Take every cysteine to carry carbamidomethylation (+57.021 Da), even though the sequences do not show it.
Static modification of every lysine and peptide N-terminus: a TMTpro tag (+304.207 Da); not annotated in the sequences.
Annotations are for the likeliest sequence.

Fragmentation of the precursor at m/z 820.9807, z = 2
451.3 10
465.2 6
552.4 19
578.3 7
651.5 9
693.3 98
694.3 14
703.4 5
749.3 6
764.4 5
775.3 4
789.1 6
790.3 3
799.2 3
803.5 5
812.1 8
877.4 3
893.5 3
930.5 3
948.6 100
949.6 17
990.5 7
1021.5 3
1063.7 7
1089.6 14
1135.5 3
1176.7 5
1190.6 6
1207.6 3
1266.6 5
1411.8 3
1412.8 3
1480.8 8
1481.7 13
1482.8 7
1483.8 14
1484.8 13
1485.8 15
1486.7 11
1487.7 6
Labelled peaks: 451.3 y1 +K; 552.4 y2 +T; 651.5 y3 +V; 764.4 y4 +L; 948.6 y6 +PS; 1063.7 y7 +D; 1176.7 y8 +L; 465.2 b1 +C; 578.3 b2 +L; 693.3 b3 +D; 877.4 b5 +PS; 990.5 b6 +L; 1089.6 b7 +V; 1190.6 b8 +T; 930.5 y6-H2O; 812.1 p-H2O^2; 694.3 b3 iso1; 949.6 y6 iso1
Call: CLDPSLVTK
Confidence: firm, 99%
Other possibilities: none
Modifications: only the fixed ones | Matched intensity: 70% | Cleavages seen: 7 of 8 | Protein match: Signal recognition particle subunit SRP68 (SRP68, Q9UHB9) | Protein positions: 562-570 | Species: Homo sapiens | Cleavage: one end was not made by the enzyme | Order not fixed by the main ion series: P4-S5

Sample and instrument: Source organism: Homo sapiens. The protease here was trypsin. How were the spectra acquired? On Q Exactive HF, using CID. Expect fragment mass errors of up to 0.5 m/z.